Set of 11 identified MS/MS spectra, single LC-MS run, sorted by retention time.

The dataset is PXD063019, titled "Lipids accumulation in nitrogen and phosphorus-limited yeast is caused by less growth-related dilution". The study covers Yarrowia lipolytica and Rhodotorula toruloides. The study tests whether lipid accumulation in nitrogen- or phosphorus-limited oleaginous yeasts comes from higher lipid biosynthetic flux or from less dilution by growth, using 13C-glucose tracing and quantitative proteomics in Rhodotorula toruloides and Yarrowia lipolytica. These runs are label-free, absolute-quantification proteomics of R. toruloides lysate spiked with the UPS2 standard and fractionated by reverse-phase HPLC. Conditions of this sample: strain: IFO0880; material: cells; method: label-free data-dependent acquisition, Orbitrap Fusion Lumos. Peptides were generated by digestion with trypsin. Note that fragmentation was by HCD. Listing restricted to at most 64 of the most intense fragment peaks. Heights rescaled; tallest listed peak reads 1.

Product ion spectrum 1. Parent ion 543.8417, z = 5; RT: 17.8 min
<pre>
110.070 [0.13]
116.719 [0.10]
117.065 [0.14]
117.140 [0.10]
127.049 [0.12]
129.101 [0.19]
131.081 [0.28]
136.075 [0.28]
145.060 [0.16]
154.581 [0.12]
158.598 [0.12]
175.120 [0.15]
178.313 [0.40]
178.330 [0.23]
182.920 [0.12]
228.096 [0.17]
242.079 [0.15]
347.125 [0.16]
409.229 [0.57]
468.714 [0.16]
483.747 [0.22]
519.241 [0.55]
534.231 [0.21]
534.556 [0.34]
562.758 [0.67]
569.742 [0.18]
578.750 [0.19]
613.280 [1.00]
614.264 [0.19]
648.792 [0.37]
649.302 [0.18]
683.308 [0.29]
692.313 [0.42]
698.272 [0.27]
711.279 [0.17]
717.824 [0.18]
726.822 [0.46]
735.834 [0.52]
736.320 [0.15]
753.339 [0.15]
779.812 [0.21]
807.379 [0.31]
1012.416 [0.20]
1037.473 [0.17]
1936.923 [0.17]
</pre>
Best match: GSDSSAHSIGTSSASSATSTESSSHPHR (strong, 90%)
Modifications: none | Intensity explained: 61% | Taxon: Rhodotorula toruloides | Order taken from the database: G1-S2, D3-S4, S5-A14, S22-H25, P26-H27
Interpreted peaks: 110.070 = imm. H | 117.065 = a2+ | 127.049 = b2-H2O+ | 145.060 = b2+ | 175.120 = y1+ | 242.079 = b3-H2O+ | 347.125 = b4+ | 409.229 = y3+ | 468.714 = y8++ | 519.241 = y9++ | 562.758 = y10++ | 578.750 = b13-H2O++ | 613.280 = y11++ | 614.264 = b14-H2O++ | 648.792 = y12++ | 683.308 = y13-H2O++ | 692.313 = y13++ | 711.279 = b8-H2O+ | 726.822 = y14-H2O++ | 735.834 = y14++ | 807.379 = y7+ | 1037.473 = y9+

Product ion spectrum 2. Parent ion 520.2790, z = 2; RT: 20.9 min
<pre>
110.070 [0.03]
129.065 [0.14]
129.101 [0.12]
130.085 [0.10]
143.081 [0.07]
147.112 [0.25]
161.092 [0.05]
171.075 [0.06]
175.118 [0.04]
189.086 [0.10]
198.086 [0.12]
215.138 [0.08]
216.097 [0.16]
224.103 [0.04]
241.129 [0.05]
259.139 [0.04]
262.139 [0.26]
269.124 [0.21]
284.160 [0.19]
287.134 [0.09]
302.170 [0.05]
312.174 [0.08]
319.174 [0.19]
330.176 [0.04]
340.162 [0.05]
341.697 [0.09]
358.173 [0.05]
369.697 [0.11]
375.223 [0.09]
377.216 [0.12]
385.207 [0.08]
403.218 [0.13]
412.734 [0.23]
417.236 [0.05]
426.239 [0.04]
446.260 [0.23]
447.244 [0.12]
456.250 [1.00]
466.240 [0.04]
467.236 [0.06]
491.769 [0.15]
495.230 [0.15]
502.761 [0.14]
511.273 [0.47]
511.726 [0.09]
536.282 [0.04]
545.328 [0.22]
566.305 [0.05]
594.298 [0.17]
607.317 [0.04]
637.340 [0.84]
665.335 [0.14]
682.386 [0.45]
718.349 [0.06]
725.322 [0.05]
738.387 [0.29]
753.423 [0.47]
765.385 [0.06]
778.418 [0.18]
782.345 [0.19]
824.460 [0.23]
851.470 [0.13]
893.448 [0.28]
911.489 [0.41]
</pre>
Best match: GASAAHVALDK (very strong, 99%)
Modifications: none | Intensity explained: 76% | Order taken from the database: none
Interpreted peaks: 110.070 = imm. H | 129.065 = b2+ | 129.101 = y1-H2O+ | 130.085 = y1-NH3+ | 143.081 = int. AA | 147.112 = y1+ | 198.086 = b3-H2O+ | 216.097 = b3+ | 259.139 = a4+ | 262.139 = y2+ | 269.124 = b4-H2O+ | 287.134 = b4+ | 330.176 = a5+ | 340.162 = b5-H2O+ | 341.697 = y6++ | 358.173 = b5+ | 375.223 = y3+ | 377.216 = y7++ | 412.734 = y8++ | 446.260 = y4+ | 447.244 = y9-H2O++ | 456.250 = y9++ | 467.236 = a6+ | 491.769 = y10++ | 495.230 = b6+ | 511.273 = precursor-H2O++ | 545.328 = y5+ | 566.305 = a7+ | 594.298 = b7+ | 637.340 = a8+ | 665.335 = b8+ | 682.386 = y6+ | 753.423 = y7+ | 778.418 = b9+ | 824.460 = y8+ | 893.448 = b10+ | 911.489 = y9+

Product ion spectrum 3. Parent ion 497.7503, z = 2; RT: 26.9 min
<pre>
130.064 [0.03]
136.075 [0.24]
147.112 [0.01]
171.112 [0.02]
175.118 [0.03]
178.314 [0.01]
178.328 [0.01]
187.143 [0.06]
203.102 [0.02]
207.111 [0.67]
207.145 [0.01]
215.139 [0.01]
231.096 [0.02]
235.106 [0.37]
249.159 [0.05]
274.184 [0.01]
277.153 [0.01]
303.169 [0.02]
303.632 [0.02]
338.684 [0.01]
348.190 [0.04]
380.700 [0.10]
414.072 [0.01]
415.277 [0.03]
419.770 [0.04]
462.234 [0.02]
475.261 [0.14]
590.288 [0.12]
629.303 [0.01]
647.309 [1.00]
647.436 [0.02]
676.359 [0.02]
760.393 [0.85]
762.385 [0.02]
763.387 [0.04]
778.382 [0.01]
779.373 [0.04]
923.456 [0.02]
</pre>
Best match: AYIGDSNVR (very strong, 99%)
Modifications: none | Intensity explained: 89% | Order taken from the database: S6-N7
Interpreted peaks: 136.075 = imm. Y | 171.112 = int. IG | 175.118 = y1+ | 207.111 = a2+ | 235.106 = b2+ | 249.159 = int. YI-CO | 274.184 = y2+ | 277.153 = int. YI | 348.190 = b3+ | 380.700 = y7++ | 462.234 = y8++ | 475.261 = y4+ | 590.288 = y5+ | 629.303 = y6-H2O+ | 647.309 = y6+ | 760.393 = y7+ | 923.456 = y8+

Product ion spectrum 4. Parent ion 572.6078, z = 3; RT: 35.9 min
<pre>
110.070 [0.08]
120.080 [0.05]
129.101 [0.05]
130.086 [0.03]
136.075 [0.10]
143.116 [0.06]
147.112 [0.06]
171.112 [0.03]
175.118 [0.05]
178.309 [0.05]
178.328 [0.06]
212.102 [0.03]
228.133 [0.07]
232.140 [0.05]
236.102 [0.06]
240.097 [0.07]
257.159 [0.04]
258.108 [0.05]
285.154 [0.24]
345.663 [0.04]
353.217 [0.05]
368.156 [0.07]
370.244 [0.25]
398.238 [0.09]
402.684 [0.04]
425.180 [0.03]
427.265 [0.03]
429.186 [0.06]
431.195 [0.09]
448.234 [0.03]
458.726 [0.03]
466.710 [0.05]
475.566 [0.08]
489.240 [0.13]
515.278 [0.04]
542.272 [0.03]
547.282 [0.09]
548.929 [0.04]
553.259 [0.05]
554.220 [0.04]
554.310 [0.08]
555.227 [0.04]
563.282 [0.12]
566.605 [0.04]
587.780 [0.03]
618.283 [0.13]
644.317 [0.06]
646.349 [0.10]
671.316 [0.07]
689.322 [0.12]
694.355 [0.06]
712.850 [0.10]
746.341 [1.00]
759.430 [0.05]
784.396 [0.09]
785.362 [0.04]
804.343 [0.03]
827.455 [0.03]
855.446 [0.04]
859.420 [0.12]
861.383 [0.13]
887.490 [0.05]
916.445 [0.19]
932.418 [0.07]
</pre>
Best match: AGYHIELAGGGHYNEK (very strong, 99%)
Modifications: none | Intensity explained: 27% | Order taken from the database: G2-Y3, Y13-E15
Interpreted peaks: 110.070 = imm. H | 129.101 = y1-H2O+ | 130.086 = y1-NH3+ | 136.075 = imm. Y | 147.112 = y1+ | 345.663 = y5++ | 402.684 = y7++ | 429.186 = b4+ | 431.195 = y8++ | 466.710 = y9++ | 475.566 = y13+++ | 542.272 = b5+ | 548.929 = y15+++ | 553.259 = y4+ | 566.605 = precursor-H2O+++ | 587.780 = y11++ | 644.317 = y12++ | 671.316 = b6+ | 712.850 = y13++ | 784.396 = b7+ | 785.362 = b15++ | 855.446 = b8+ | 861.383 = y8+ | 932.418 = y9+
Likely co-fragmented peptide: EQQIVDVSAR (2+), giving 175.118 = y1+ | 258.108 = b2+ | 547.282 = y5+ | 646.349 = y6+ | 759.430 = y7+ | 887.490 = y8+

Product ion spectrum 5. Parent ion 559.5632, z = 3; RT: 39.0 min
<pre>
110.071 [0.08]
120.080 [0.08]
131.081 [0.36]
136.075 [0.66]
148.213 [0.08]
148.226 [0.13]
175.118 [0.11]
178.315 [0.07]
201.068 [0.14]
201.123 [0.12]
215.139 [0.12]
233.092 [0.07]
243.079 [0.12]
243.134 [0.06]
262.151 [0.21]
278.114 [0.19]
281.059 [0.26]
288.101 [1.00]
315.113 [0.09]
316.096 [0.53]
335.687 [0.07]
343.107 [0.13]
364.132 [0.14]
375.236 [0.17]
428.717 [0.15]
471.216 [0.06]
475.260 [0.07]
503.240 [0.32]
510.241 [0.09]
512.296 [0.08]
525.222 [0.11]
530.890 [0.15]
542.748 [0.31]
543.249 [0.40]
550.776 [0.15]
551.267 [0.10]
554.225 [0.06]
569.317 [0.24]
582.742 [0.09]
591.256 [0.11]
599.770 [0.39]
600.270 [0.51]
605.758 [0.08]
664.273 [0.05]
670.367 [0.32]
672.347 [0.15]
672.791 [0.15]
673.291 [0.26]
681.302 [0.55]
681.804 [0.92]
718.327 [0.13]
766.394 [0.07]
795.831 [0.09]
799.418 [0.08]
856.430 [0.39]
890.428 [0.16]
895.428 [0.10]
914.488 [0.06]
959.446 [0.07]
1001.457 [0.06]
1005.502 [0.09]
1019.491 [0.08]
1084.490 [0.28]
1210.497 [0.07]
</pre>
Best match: SC[+125.0477]YNC[+125.0477]GETGHISR (very strong, 99%)
Modifications: N-ethylmaleimide on C2 and N-ethylmaleimide on C5 | Intensity explained: 57% | Order taken from the database: S1-C2, G6-E7
Interpreted peaks: 110.071 = imm. H | 136.075 = imm. Y | 175.118 = y1+ | 201.123 = int. IS | 262.151 = y2+ | 278.114 = int. YN | 288.101 = a2+ | 315.113 = int. NC[+125.0477]-CO | 316.096 = b2+ | 335.687 = y6++ | 343.107 = int. NC[+125.0477] | 375.236 = y3+ | 428.717 = y8++ | 512.296 = y4+ | 542.748 = y9++ | 543.249 = y9++ M+1 | 569.317 = y5+ | 591.256 = y10-NH3++ | 599.770 = y10++ | 600.270 = y10++ M+1 | 670.367 = y6+ | 672.791 = y11-NH3++ | 681.302 = y11++ | 856.430 = y8+ | 1084.490 = y9+

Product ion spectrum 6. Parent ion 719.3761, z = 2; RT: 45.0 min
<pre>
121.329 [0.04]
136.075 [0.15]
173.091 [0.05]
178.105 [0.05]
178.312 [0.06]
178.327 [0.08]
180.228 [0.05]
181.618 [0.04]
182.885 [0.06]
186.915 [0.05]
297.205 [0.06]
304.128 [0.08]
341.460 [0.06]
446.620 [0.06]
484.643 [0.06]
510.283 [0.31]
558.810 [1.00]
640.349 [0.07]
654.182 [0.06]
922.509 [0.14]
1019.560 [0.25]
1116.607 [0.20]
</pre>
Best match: ASYPPPNALPTGPR (strong, 90%)
Modifications: none | Intensity explained: 72% | Order taken from the database: A1-Y3, P6-R14
Interpreted peaks: 136.075 = imm. Y | 304.128 = b3-H2O+ | 510.283 = y10++ | 558.810 = y11++ | 922.509 = y9+ | 1019.560 = y10+ | 1116.607 = y11+

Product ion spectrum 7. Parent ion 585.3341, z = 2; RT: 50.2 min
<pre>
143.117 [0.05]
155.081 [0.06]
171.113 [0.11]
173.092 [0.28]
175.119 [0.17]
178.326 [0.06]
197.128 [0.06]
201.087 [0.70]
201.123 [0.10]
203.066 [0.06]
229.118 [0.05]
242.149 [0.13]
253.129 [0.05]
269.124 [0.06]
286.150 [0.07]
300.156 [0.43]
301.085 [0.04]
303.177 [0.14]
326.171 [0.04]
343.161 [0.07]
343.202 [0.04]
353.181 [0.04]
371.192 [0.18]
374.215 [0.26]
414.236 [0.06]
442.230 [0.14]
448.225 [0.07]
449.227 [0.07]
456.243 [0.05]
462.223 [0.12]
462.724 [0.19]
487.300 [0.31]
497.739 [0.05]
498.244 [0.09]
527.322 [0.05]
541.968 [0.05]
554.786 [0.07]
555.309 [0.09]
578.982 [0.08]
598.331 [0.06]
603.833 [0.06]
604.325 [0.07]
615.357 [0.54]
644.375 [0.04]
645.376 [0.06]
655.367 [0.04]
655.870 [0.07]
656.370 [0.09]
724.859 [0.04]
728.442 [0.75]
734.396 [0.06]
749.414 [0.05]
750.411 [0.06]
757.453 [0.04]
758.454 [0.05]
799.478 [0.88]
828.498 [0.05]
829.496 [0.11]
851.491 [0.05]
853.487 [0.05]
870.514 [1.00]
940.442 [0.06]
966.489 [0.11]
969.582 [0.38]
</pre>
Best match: AEVAALQLAQR (very strong, 99%)
Modifications: none | Intensity explained: 74% | Order taken from the database: A1-E2
Interpreted peaks: 143.117 = int. VA-CO | 171.113 = int. VA | 173.092 = a2+ | 175.119 = y1+ | 201.087 = b2+ | 201.123 = int. EV-CO | 229.118 = int. EV | 242.149 = int. LQ | 286.150 = y2-NH3+ | 300.156 = b3+ | 303.177 = y2+ | 353.181 = b4-H2O+ | 371.192 = b4+ | 374.215 = y3+ | 414.236 = a5+ | 442.230 = b5+ | 487.300 = y4+ | 527.322 = a6+ | 555.309 = b6+ | 598.331 = y5-NH3+ | 615.357 = y5+ | 728.442 = y6+ | 799.478 = y7+ | 853.487 = y8-NH3+ | 870.514 = y8+ | 969.582 = y9+

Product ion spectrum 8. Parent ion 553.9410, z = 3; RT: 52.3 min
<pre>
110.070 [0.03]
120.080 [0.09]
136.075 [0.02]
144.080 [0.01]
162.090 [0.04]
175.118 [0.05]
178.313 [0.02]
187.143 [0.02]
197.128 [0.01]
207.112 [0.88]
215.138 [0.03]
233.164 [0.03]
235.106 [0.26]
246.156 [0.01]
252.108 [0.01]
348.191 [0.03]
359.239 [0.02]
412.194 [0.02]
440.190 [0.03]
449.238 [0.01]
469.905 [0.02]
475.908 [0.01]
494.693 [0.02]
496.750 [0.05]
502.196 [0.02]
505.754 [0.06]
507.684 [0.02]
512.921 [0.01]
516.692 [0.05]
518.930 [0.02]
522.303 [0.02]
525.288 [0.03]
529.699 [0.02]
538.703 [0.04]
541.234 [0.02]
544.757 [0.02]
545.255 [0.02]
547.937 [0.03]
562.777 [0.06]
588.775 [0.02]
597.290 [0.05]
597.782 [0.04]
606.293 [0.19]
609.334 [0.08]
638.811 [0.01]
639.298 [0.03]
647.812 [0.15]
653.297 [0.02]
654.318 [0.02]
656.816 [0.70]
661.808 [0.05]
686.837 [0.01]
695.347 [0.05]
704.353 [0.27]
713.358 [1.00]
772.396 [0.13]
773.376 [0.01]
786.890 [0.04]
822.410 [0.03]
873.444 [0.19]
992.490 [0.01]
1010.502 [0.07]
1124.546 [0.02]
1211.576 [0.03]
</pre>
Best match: SFLTSNHTYSYLAR (very strong, 99%)
Modifications: none | Intensity explained: 88% | Order taken from the database: none
Interpreted peaks: 110.070 = imm. H | 120.080 = imm. F | 136.075 = imm. Y | 175.118 = y1+ | 187.143 = int. LT-CO | 197.128 = int. LT-H2O | 207.112 = a2+ | 215.138 = int. LT | 235.106 = b2+ | 246.156 = y2+ | 252.108 = int. NH | 348.191 = b3+ | 359.239 = y3+ | 440.190 = int. TSNH | 449.238 = b4+ | 475.908 = y12+++ | 496.750 = y8-H2O++ | 505.754 = y8++ | 522.303 = y4+ | 547.937 = precursor-H2O+++ | 562.777 = y9++ | 597.290 = y10-H2O++ | 597.782 = y10-NH3++ | 606.293 = y10++ | 609.334 = y5+ | 647.812 = y11-H2O++ | 656.816 = y11++ | 704.353 = y12-H2O++ | 713.358 = y12++ | 772.396 = y6+ | 786.890 = y13++ | 873.444 = y7+ | 992.490 = y8-H2O+ | 1010.502 = y8+ | 1124.546 = y9+ | 1211.576 = y10+

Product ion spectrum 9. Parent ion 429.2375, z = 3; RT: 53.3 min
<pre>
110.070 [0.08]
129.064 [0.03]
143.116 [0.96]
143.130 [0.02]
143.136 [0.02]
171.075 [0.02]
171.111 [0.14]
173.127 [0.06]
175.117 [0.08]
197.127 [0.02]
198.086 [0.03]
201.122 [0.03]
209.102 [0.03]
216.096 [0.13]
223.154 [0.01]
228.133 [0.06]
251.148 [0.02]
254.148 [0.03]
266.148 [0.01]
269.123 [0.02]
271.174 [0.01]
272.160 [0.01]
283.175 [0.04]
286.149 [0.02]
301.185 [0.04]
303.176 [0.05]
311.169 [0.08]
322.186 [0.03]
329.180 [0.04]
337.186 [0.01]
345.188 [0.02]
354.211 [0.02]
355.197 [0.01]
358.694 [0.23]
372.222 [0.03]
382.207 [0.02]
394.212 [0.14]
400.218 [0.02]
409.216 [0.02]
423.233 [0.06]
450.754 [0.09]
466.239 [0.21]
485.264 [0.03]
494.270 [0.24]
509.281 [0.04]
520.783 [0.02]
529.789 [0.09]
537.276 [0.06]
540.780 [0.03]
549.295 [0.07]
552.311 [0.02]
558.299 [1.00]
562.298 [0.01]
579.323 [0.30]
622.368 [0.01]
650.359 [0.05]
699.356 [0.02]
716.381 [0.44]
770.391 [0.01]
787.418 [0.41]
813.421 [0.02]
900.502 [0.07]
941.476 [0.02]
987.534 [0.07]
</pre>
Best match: GLGASLAHLYQR (very strong, 99%)
Modifications: none | Intensity explained: 89% | Order taken from the database: G1-L2
Interpreted peaks: 110.070 = imm. H | 129.064 = int. GA | 143.116 = a2+ | 171.111 = b2+ | 173.127 = int. SL-CO | 175.117 = y1+ | 198.086 = int. GAS-H2O | 201.122 = int. SL | 209.102 = int. AH | 216.096 = int. GAS | 223.154 = int. HL-CO | 228.133 = b3+ | 251.148 = int. HL | 254.148 = int. ASL-H2O | 272.160 = int. ASL | 286.149 = y2-NH3+ | 303.176 = y2+ | 322.186 = int. LAH | 329.180 = int. LGAS | 345.188 = b8-H2O++ | 358.694 = y5++ | 394.212 = y6++ | 409.216 = int. SLAH | 423.233 = precursor-H2O+++ | 450.754 = y7++ | 466.239 = y3+ | 485.264 = y8-H2O++ | 494.270 = y8++ | 520.783 = y9-H2O++ | 529.789 = y9++ | 549.295 = y10-H2O++ | 552.311 = b7-H2O+ | 558.299 = y10++ | 562.298 = y4-NH3+ | 579.323 = y4+ | 699.356 = y5-NH3+ | 716.381 = y5+ | 770.391 = y6-NH3+ | 787.418 = y6+ | 900.502 = y7+ | 987.534 = y8+

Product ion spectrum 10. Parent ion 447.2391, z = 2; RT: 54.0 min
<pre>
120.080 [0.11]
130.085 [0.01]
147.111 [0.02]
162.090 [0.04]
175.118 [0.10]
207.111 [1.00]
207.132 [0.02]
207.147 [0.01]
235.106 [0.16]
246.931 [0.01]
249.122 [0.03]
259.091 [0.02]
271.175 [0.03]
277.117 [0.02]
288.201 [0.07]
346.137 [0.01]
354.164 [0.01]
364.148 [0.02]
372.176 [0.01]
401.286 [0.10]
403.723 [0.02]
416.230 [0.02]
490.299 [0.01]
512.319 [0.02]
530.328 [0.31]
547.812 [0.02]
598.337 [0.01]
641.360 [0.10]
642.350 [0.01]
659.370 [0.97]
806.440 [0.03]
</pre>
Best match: SFEEILR (very strong, 99%)
Modifications: none | Intensity explained: 95% | Taxon: Rhodotorula toruloides | Order taken from the database: none
Interpreted peaks: 120.080 = imm. F | 175.118 = y1+ | 207.111 = a2+ | 235.106 = b2+ | 249.122 = int. FE-CO | 259.091 = int. EE | 271.175 = y2-NH3+ | 277.117 = int. FE | 288.201 = y2+ | 346.137 = b3-H2O+ | 354.164 = int. EEI-H2O | 364.148 = b3+ | 372.176 = int. EEI | 401.286 = y3+ | 403.723 = y6++ | 512.319 = y4-H2O+ | 530.328 = y4+ | 641.360 = y5-H2O+ | 642.350 = y5-NH3+ | 659.370 = y5+ | 806.440 = y6+

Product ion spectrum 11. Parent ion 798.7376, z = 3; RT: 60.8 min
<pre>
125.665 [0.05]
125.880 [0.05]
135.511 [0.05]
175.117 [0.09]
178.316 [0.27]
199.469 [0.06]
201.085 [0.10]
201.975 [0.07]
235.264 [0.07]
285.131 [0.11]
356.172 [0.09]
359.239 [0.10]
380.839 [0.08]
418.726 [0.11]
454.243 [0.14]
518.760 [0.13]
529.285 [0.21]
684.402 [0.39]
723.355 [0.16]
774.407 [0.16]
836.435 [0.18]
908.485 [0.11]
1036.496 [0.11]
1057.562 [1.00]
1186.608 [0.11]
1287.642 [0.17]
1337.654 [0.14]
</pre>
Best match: FHAPAGAAIAEATEPSVSQAEALR (very strong, 99%)
Modifications: none | Intensity explained: 69% | Order taken from the database: F1-H2, P4-A8, P15-V17, S18-E21, A22-L23
Interpreted peaks: 175.117 = y1+ | 201.085 = int. AE | 285.131 = b2+ | 356.172 = b3+ | 359.239 = y3+ | 418.726 = b9++ | 454.243 = b10++ | 518.760 = b11++ | 529.285 = y10++ | 723.355 = b8+ | 774.407 = y7+ | 836.435 = b9+ | 1057.562 = y10+ | 1186.608 = y11+ | 1287.642 = y12+ | 1337.654 = b14+